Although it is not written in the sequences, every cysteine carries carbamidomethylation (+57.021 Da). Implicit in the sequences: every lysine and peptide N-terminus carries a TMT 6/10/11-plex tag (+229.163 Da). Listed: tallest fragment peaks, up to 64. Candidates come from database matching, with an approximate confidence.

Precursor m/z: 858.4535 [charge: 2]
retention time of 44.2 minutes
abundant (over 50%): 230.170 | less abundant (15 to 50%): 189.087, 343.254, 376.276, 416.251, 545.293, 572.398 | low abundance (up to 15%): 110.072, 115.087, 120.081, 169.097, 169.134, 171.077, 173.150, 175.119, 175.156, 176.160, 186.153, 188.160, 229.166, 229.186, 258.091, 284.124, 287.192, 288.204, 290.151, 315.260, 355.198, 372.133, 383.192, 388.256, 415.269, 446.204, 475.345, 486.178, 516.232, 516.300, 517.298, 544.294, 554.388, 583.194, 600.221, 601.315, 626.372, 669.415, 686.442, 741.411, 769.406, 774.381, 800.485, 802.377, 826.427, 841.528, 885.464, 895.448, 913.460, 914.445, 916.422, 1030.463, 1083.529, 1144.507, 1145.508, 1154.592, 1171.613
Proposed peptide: WEPCNNNPVK
How sure: 99%
PTMs: only the fixed ones
Molecular formula: C70[13C]8H120N18[15N]2O21S
Theoretical neutral mass: 1714.8867 Da
From protein: Myomesin-1 (Myom1, Q62234)
Residues: 763-772
Protein's organism: Mus musculus
Residues the ladder does not order: P3-C4
Peak assignments:
230.17: cleaved tag
545.29: b2
572.40: y3
376.28: y1
416.25: b1
517.30: a2
388.26: a1
1171.61: y8
686.44: y4
1145.51: b7 M+1
600.22: int PCNNN
1144.51: b7
475.35: y2
1030.46: b6
486.18: int PCNN
802.38: b4
916.42: b5
372.13: int PCN
774.38: a4
669.42: y4-17
800.49: y5
554.39: y3-18
1154.59: y8-17

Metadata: The sample material stems from Mus musculus. The sample: material: skeletal muscle. The protease used was trypsin. Which instrument? Q Exactive HF.